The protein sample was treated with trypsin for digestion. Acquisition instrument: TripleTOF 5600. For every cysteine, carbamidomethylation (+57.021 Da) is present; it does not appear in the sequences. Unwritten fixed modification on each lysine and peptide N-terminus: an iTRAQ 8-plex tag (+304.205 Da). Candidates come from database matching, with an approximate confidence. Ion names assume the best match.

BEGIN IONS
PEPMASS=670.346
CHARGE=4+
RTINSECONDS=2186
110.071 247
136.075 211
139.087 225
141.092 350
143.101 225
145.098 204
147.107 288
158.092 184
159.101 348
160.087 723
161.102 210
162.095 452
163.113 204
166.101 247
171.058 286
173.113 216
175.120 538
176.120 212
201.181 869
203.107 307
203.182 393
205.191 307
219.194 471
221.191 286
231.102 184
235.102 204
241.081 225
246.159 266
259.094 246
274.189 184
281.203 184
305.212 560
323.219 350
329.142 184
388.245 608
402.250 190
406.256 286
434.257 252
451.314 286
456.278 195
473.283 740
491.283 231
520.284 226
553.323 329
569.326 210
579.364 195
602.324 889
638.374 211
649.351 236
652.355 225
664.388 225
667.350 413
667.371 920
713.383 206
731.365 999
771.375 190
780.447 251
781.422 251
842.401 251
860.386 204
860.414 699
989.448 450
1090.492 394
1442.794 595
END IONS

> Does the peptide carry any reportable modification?
No, none to report.

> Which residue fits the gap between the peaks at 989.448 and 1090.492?
Gap 101.044: threonine (T), residue mass 101.048.

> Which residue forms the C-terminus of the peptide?
Residue: arginine (R).

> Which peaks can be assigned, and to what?
175.12 y1+ +R, 274.19 y2+ +V, 402.25 y3+ +Q, 473.28 y4+ +A, 602.32 y5+ +E, 731.37 y6+ +E, 860.41 y7+ +E, 989.45 y8+ +E, 1090.49 y9+ +T, 406.26 b1+ +T, 553.32 b2+ +F, 667.37 b3+ +N, 780.45 b4+ +I, 158.09 y1-NH3+, 842.40 y7-H2O+, 649.35 b3-H2O+, 329.14 internal EAQ, 305.21 tag ion

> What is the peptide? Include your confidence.
* TFNIKNDFTEEEEAQVR (0.99)

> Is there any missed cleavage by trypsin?
After K5; 1 in total.

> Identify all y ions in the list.
y1, y2, y3, y4, y5, y6, y7, y8 and y9.

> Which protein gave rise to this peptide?
S-phase kinase-associated protein 1 (Skp1, Q9WTX5), residues 138 to 154.

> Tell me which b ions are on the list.
b1, b2, b3 and b4.